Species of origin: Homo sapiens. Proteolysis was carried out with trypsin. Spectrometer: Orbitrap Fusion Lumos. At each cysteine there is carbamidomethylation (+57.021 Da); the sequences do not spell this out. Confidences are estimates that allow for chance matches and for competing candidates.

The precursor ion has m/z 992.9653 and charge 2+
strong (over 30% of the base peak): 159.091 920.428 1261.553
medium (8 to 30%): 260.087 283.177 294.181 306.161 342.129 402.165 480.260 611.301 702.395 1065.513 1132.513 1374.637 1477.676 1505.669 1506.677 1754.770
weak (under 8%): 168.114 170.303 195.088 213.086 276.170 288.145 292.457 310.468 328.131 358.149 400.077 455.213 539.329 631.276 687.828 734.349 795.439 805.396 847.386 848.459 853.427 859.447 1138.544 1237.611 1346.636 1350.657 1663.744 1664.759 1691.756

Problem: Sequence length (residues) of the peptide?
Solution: Its length is 16 residues.

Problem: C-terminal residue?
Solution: Residue: lysine (K).

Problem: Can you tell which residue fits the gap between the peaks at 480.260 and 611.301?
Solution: Observed difference: 131.041. Matching residue: methionine (M). Residue mass: 131.040.

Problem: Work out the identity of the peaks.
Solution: [(294.181, "y2"), (480.260, "y3"), (611.301, "y4"), (853.427, "y6"), (1065.513, "y8"), (288.145, "b2"), (805.396, "b7"), (920.428, "b8"), (1132.513, "b10"), (1261.553, "b11"), (631.276, "b11(2+)"), (1374.637, "b12"), (687.828, "b12(2+)"), (1505.669, "b13"), (1691.756, "b14"), (276.170, "y2-18"), (1346.636, "y11-18"), (1477.676, "a13"), (213.086, "internal DP"), (342.129, "internal PDE"), (455.213, "internal PDEI"), (159.091, "immonium W"), (1506.677, "b13+i")]

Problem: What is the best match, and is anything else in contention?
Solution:
- MREFGIADPDEIMWFK (secure, 99%)

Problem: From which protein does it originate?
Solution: Peroxisomal acyl-coenzyme A oxidase 1 (ACOX1, Q15067), residues 74 to 89.

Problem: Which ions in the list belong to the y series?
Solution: y2, y3, y4, y6 and y8.

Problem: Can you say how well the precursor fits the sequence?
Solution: Calculated m/z: 992.9684; error: -3.1 ppm.